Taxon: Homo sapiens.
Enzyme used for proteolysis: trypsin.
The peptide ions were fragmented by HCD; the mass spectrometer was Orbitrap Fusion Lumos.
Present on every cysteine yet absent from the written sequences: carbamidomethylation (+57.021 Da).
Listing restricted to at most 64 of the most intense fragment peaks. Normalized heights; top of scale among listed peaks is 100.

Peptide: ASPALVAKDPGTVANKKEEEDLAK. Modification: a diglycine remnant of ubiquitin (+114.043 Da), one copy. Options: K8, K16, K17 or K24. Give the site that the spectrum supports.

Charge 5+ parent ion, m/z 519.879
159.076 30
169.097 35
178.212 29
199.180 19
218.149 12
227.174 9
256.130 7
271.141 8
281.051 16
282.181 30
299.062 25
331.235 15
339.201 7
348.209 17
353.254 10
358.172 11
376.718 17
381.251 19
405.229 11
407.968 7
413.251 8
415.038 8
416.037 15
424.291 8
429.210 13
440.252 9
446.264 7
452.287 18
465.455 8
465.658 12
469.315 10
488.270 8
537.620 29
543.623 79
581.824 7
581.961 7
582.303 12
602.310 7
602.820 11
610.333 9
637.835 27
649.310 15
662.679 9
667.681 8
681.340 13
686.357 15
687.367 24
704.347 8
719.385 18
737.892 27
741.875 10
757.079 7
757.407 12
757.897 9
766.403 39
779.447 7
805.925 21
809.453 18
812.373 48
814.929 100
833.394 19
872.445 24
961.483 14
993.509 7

The modification sits at K8, so the peptide is ASPALVAK[GG]DPGTVANKKEEEDLAK. K8, not K16, is consistent with y15^3 at 543.623, y14^2 at 766.403 and y15^2 at 814.929. Evidence: y15^3 at 543.623, y14^2 at 766.403 and y15^2 at 814.929. Fits K8. Does not fit K17. The fragment evidence, y15^3 at 543.623, y14^2 at 766.403 and y15^2 at 814.929, agrees with K8 but not with K24.

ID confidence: near certain
Peaks accounted for: y2 = 218.15; y3 = 331.24; y4 = 446.26; y6 = 704.35; y7 = 833.39; y8 = 961.48; y10^2 = 602.31; y11^2 = 637.84; y12^2 = 687.37; y13^2 = 737.89; y14^2 = 766.40; y15^2 = 814.93; y15^3 = 543.62; y16^2 = 872.45; y16^3 = 581.96; y17^2 = 993.51; y17^3 = 662.68; y18^3 = 686.36; y19^3 = 719.39; y20^3 = 757.08; b2 = 159.08; b3 = 256.13; b5 = 440.25; y14-H2O^2 = 757.41; y14-NH3^2 = 757.90; y15-H2O^2 = 805.93; b12-H2O^2 = 602.82; int. PA = 169.10; int. PAL = 282.18; int. K[GG]D = 358.17; int. PALV = 381.25; int. VAK[GG] = 413.25; int. AK[GG]D = 429.21; int. PALVA = 452.29